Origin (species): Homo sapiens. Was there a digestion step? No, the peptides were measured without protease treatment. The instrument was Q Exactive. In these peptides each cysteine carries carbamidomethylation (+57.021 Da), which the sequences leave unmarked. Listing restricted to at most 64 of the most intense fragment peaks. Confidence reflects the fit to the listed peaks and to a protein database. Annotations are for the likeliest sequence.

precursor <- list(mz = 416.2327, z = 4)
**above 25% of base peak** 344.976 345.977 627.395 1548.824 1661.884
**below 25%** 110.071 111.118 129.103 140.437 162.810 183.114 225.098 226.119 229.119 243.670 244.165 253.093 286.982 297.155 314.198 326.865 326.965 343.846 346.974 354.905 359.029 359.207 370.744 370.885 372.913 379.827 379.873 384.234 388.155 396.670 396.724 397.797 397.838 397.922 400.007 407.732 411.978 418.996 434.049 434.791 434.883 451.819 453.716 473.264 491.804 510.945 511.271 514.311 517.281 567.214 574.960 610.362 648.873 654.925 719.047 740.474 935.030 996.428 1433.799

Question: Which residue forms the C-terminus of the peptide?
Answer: That is lysine (K).

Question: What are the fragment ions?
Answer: 1548.82 y13+, 627.40 y5+, 129.10 y1-H2O+, 514.31 y4+, 740.47 y6+, 1433.80 y12+, 110.07 immonium H, 648.87 y11++, 610.36 y5-NH3+, 359.21 y12++++, 411.98 precursor-NH3++++, 384.23 int. LNR, 434.79 y7++, 244.17 y2+, 370.74 y6++, 229.12 b2+, 314.20 y5++

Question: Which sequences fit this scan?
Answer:
1. LDHENANKILNRPK | 99%